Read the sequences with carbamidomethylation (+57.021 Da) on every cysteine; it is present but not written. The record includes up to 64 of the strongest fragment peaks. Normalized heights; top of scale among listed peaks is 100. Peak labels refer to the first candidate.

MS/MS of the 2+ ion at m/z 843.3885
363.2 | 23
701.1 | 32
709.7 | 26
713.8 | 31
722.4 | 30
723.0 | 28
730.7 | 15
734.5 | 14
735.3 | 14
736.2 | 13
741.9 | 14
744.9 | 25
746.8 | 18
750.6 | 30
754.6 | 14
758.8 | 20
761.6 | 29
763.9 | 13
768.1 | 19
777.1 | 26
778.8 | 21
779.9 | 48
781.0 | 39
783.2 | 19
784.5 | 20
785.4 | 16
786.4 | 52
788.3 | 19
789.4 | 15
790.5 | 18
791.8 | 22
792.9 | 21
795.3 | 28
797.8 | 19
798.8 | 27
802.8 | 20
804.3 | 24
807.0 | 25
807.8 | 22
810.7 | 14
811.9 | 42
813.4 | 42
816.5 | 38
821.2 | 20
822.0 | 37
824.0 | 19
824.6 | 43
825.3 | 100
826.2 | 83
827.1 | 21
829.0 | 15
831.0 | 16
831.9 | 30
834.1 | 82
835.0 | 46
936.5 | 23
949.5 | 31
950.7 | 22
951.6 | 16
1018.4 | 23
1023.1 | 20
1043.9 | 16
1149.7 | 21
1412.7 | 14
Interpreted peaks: 363.2 [y3], 734.5 [y7], 949.5 [y9], 722.4 [y12²⁺], 834.1 [parent-H2O²⁺]
Likeliest peptide: IEFEW(diox)NTGTNVDTK, probability 40%

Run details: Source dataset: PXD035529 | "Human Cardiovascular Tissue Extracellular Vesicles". Tissue enzymatic digestion, serial (ultra)centrifugation, iodixanol density-gradient EV isolation; peptides on Easy-nLC1000 with C18 trap and EASY-Spray column, 90 min gradient, Orbitrap Fusion Lumos, CID ion-trap MS/MS, iodixanol mass excluded. The sample: organism: Homo sapiens; material: aortic valve tissue extracellular vesicles. The proteins were cleaved with trypsin. Instrument = Orbitrap Fusion Lumos; fragmentation = CID. Expect fragment mass errors of up to 0.5 m/z.